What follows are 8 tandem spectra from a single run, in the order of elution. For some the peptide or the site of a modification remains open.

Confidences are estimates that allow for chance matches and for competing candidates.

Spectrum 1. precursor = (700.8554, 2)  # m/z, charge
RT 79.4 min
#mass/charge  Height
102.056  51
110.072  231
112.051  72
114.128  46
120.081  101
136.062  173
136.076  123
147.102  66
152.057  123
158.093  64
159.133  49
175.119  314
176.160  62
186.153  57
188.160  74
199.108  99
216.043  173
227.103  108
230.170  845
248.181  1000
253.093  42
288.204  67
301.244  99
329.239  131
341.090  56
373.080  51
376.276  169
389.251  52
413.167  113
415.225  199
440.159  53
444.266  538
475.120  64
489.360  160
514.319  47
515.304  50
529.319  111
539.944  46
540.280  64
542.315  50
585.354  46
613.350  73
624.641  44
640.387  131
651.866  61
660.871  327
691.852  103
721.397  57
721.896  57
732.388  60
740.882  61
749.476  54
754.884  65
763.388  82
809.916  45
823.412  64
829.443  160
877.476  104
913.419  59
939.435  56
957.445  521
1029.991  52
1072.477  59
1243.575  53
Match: (tmt)-VDPVY(ph)ETLR
Assignment confidence: 99%
Also possible: none
Peak annotations: 230.170 -> intact tag | 444.266 -> b2 | 957.445 -> y7 | 175.119 -> y1 | 216.043 -> immonium Y(ph) | 329.239 -> b1 | 640.387 -> b4 | 136.076 -> immonium Y | 691.852 -> p-H2O^2 | 301.244 -> a1 | 288.204 -> y2 | 158.093 -> y1-NH3 | 651.866 -> p-H3PO4^2 | 1072.477 -> y8 | 939.435 -> y7-H2O | 440.159 -> int. PVY(ph) | 389.251 -> y3 | 102.056 -> immonium E

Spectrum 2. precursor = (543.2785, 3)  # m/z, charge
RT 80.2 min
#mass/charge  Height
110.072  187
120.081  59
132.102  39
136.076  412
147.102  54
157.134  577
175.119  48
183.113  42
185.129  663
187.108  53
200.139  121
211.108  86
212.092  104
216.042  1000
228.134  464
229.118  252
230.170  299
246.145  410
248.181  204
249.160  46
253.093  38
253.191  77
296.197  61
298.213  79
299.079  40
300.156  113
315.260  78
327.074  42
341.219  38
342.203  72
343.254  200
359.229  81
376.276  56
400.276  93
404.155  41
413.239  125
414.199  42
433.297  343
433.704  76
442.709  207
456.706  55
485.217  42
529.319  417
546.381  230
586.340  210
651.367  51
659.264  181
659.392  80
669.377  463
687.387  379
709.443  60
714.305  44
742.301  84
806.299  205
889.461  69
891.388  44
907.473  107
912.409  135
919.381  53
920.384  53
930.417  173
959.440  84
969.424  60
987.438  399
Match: (tmt)-EY(ph)GM(ox)IYLGK(tmt)
Assignment confidence: 90%
Also possible: none
Peak annotations: 216.042 -> immonium Y(ph) | 136.076 -> immonium Y | 433.297 -> y2 | 230.170 -> intact tag | 546.381 -> y3 | 806.299 -> b4 | 659.264 -> b3 | 742.301 -> b4-CH4SO | 709.443 -> y4 | 376.276 -> y1 | 920.384 -> b5 iso1 | 919.381 -> b5 | 891.388 -> a5

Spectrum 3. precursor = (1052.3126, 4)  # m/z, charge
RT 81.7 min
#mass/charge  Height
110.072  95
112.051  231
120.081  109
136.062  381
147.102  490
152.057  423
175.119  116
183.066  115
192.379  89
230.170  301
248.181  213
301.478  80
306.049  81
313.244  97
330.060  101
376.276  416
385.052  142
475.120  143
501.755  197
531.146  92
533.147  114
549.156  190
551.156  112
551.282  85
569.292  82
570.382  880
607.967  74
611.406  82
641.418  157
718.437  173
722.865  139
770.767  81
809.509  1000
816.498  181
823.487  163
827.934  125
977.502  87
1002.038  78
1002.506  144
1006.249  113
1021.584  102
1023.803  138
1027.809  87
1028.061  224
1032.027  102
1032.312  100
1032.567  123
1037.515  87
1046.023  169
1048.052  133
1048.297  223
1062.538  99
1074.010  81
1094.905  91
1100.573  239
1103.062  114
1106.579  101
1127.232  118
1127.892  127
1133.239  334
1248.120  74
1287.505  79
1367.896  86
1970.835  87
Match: (tmt)-GSIDREDGSLQGPIGNQHIY(ph)QPVGK(tmt)PDPAAPPK(tmt)
Assignment confidence: 90%
Also possible: none
Peak annotations: 809.509 -> y6 | 570.382 -> y3 | 376.276 -> y1 | 1133.239 -> b27^3 | 230.170 -> intact tag | 1028.061 -> p-H3PO4^4 iso1 | 1048.297 -> p-NH3^4 iso1 | 501.755 -> b7^2 | 816.498 -> y12^2 | 718.437 -> y10^2 | 1046.023 -> b18^2 | 823.487 -> int. PVGK(tmt)PD | 641.418 -> y4 | 1002.506 -> b7 | 722.865 -> b12^2 | 1048.052 -> p-NH3^4 | 827.934 -> b14^2 | 1021.584 -> y8 | 1062.538 -> b25^3 | 110.072 -> immonium H | 1037.515 -> b18-NH3^2 | 977.502 -> b17^2 | 1027.809 -> p-H3PO4^4 | 611.406 -> int. PVGK(tmt) | 1002.038 -> y14^2

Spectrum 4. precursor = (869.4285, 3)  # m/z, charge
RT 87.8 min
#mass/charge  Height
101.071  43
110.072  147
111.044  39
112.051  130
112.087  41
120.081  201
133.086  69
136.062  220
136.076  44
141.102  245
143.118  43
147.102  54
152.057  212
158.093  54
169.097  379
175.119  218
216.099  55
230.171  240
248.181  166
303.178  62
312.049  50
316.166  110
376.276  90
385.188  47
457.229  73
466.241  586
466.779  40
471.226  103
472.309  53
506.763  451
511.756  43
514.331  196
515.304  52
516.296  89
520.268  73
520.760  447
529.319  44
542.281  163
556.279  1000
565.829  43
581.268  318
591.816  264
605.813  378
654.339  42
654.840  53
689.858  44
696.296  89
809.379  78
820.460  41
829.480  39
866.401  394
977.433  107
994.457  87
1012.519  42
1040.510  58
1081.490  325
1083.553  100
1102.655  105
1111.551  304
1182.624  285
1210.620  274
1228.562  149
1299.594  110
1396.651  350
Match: (tmt)-QRPY(ph)SVAVPAFSQGLDDYGAR
Assignment confidence: 99%
Also possible: none
Peak annotations: 556.279 -> b7^2 | 466.241 -> y4 | 520.760 -> b6^2 | 866.401 -> y8 | 169.097 -> int. PA | 605.813 -> b8^2 | 1396.651 -> y13 | 1081.490 -> y10 | 581.268 -> y5 | 1111.551 -> b7 | 1182.624 -> a8 | 1210.620 -> b8 | 141.102 -> int. PA-CO | 230.171 -> intact tag | 175.119 -> y1 | 120.081 -> immonium F | 514.331 -> b2 | 1228.562 -> y11 | 316.166 -> int. PAF | 1299.594 -> y12 | 977.433 -> y9-NH3 | 471.226 -> b5^2 | 1083.553 -> a7 | 696.296 -> y6 | 994.457 -> y9 | 809.379 -> y7 | 303.178 -> y3 | 1040.510 -> b6 | 216.099 -> int. SQ | 158.093 -> y1-NH3 | 654.840 -> b9^2 iso1 | 689.858 -> b10^2 | 136.076 -> immonium Y | 511.756 -> b6-H2O^2 | 101.071 -> immonium Q | 1012.519 -> a6 | 654.339 -> b9^2 | 112.087 -> immonium R-NH3

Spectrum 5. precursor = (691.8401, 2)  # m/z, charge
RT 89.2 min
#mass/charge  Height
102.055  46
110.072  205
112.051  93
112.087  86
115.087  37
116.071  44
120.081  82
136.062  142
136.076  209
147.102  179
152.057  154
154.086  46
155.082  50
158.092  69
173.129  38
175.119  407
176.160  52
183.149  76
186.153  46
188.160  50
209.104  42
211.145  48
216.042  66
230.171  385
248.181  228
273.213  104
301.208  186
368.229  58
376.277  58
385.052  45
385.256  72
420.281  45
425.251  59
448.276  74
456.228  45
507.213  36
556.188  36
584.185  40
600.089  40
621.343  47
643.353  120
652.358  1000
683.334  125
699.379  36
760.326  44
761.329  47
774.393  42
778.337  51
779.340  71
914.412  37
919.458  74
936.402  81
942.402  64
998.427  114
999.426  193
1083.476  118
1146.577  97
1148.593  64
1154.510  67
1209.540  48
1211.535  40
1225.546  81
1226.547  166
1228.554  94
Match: (tmt)-AFSY(ph)YGPLR
Assignment confidence: 98%
Also possible: none
Peak annotations: 175.119 -> y1 | 230.171 -> intact tag | 136.076 -> immonium Y | 301.208 -> b1 | 998.427 -> b6 | 273.213 -> a1 | 112.087 -> immonium R-NH3 | 120.081 -> immonium F | 448.276 -> b2 | 385.256 -> y3 | 158.092 -> y1-NH3 | 216.042 -> immonium Y(ph) | 425.251 -> y4-NH3 | 368.229 -> y3-NH3 | 778.337 -> b4 | 420.281 -> a2 | 760.326 -> b4-H2O

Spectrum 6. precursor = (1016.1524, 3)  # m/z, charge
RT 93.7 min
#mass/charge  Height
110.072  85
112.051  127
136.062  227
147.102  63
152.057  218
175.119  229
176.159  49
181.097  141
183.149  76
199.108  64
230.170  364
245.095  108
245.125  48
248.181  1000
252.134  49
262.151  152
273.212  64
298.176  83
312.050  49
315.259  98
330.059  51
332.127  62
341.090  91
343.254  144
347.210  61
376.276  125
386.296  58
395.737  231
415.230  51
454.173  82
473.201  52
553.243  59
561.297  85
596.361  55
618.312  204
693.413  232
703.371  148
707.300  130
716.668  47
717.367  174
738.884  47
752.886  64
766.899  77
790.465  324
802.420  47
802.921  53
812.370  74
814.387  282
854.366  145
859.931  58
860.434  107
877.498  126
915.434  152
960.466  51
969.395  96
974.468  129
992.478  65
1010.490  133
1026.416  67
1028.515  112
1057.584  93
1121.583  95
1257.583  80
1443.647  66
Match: (tmt)-Y(ph)AYFNGC(cam)SSPTAPLSPM(ox)SPPGYK(tmt)
Assignment confidence: 50%
Also possible: (tmt)-YAY(ph)FNGC(cam)SSPTAPLSPM(ox)SPPGYK(tmt) (confidence 40%)
Peak annotations, assuming the first: 230.170 -> intact tag | 790.465 -> y5 | 693.413 -> y4 | 395.737 -> y5^2 | 854.366 -> b4 | 707.300 -> b3 | 877.498 -> y6 | 376.276 -> y1 | 1121.583 -> y8 | 1057.584 -> y8-CH4SO | 561.297 -> y8^2 | 298.176 -> int. PLS | 332.127 -> int. SPM(ox) | 347.210 -> y4^2 | 596.361 -> y3 | 473.201 -> b1 | 252.134 -> int. PPG

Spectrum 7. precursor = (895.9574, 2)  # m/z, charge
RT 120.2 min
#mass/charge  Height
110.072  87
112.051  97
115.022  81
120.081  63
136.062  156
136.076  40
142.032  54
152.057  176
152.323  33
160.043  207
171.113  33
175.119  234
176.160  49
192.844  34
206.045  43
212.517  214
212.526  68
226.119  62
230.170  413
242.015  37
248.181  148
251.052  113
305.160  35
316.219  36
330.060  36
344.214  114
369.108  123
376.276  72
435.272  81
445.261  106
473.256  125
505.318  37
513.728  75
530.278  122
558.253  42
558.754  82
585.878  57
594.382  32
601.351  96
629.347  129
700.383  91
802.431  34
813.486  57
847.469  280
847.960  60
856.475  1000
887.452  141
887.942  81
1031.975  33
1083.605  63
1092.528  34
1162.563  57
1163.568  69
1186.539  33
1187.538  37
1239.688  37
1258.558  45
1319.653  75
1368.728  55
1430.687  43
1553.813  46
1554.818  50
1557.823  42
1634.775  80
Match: (tmt)-NEGVATY(ph)AAAVLFR
Assignment confidence: 99%
Also possible: none
Peak annotations: 230.170 -> intact tag | 175.119 -> y1 | 629.347 -> b4 | 473.256 -> b2 | 530.278 -> b3 | 344.214 -> b1 | 445.261 -> a2 | 601.351 -> a4 | 700.383 -> b5 | 435.272 -> y3 | 1163.568 -> y10 iso1 | 120.081 -> immonium F | 1162.563 -> y10 | 136.076 -> immonium Y | 1187.538 -> b9 iso1 | 316.219 -> a1 | 305.160 -> y2-NH3 | 1186.539 -> b9

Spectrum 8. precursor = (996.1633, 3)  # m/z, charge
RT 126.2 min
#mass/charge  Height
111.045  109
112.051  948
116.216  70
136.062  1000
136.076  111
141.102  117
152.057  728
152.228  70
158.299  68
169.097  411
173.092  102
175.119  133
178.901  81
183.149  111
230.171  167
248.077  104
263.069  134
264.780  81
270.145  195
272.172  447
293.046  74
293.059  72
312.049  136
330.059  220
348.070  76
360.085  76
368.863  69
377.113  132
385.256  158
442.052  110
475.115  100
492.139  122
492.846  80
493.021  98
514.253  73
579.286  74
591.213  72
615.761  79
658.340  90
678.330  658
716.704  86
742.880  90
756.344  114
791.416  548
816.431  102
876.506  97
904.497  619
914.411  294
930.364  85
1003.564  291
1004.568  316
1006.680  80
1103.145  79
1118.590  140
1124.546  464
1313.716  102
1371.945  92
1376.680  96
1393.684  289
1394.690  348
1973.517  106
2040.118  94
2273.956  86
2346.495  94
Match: (tmt)-EFGDLLVDNM(ox)DVPATPLSAY(ph)QIPR
Assignment confidence: 90%
Also possible: none
Peak annotations: 678.330 -> b4 | 904.497 -> b6 | 791.416 -> b5 | 1124.546 -> y9 | 272.172 -> y2 | 1394.690 -> y12 iso1 | 1004.568 -> b7 iso1 | 914.411 -> y7 | 1003.564 -> b7 | 1393.684 -> y12 | 270.145 -> int. PAT | 230.171 -> intact tag | 385.256 -> y3 | 1118.590 -> b8 | 175.119 -> y1 | 377.113 -> int. DNM(ox) | 492.139 -> int. DNM(ox)D | 756.344 -> y5 | 136.076 -> immonium Y | 876.506 -> a6 | 514.253 -> y8^2

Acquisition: Organism(s): Homo sapiens. The sample: strain: patient-derived xenograft line GBM22; material: glioblastoma xenograft tumour tissue; health: glioblastoma; method: TMT6plex labelling. Peptides were generated by digestion with trypsin. MS2 fragmentation method: HCD.